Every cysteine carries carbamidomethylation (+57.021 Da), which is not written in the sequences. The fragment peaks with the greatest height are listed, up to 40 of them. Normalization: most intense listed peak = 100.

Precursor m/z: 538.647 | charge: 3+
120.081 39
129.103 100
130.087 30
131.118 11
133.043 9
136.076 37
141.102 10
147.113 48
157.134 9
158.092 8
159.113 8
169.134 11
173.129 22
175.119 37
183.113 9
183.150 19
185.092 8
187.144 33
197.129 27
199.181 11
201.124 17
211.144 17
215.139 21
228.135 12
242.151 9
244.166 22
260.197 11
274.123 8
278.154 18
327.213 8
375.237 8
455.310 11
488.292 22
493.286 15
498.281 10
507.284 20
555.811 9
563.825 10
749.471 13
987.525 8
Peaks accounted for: 147.113: y1+ +K, 278.154: y2+ +M, 488.292: y4+ +PL, 327.213: b3+ +RGL, 455.310: b4+ +K, 507.284: b9++, 563.825: b10++ +I, 129.103: y1-H2O+, 130.087: y1-NH3+, 498.281: b9-H2O++, 133.043: immonium C(cam)
Proposed peptides:
1. RGLKPSCTIIPLMK, 0.90
Modifications: only the fixed ones
Elemental formula: C71H128N20O18S2
Calculated monoisotopic mass: 1612.9157 Da
Cleavages seen: 6 of 13
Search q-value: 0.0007
Source protein: Fatty acid synthase (FASN, P49327)
Species: Homo sapiens
Neutral mass: 1612.919 Da

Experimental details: Sample source (organism): Homo sapiens. Recorded for this sample: strain: Panc-1; material: pancreatic ductal adenocarcinoma cells; treatment: pull-down with bait Flag-PAI-1; extract: anti-Flag immunoprecipitate. The proteins underwent trypsin digestion. Tandem mass spectra were obtained on Q Exactive Plus by means of HCD fragmentation.